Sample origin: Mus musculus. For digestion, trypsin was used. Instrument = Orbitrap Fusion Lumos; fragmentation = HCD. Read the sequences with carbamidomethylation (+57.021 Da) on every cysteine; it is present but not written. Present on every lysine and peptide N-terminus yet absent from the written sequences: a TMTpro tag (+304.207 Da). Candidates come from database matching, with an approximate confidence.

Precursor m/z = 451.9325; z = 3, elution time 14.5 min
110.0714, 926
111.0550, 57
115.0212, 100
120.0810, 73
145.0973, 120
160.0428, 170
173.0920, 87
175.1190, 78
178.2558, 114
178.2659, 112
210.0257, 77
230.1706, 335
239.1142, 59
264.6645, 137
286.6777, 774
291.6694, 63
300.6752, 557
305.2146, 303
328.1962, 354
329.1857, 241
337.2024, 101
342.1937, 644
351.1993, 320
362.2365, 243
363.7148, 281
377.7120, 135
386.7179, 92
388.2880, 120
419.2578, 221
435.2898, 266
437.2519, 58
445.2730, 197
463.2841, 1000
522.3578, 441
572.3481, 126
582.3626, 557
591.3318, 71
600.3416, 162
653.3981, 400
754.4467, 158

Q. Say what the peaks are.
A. y2 +MK = 582.3626, y3 +A = 653.3981, y4 +T = 754.4467, b1 +G = 362.2365, b2 +T = 463.2841, b3 +H = 600.3416, b3 2+ = 300.6752, b4 2+ +T = 351.1993, b5 2+ +A = 386.7179, y5-H2O 2+ = 437.2519, b2-H2O = 445.2730, b3-H2O 2+ = 291.6694, b4-H2O 2+ = 342.1937, b5-H2O 2+ = 377.7120, a2 = 435.2898, a3 = 572.3481, int(TA-CO) = 145.0973, int(TA) = 173.0920, int(TH) = 239.1142, H immonium = 110.0714, cleaved tag = 305.2146

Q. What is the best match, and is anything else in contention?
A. GTHTAMK (prob. 98%)

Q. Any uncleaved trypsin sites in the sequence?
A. Missed sites: 0.

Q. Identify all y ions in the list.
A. y2, y3 and y4.

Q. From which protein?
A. Electron transfer flavoprotein-ubiquinone oxidoreductase, mitochondrial (Etfdh, Q921G7), residues 398 to 404.

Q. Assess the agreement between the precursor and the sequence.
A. The calculated m/z is 451.9317, so the error is +1.9 ppm.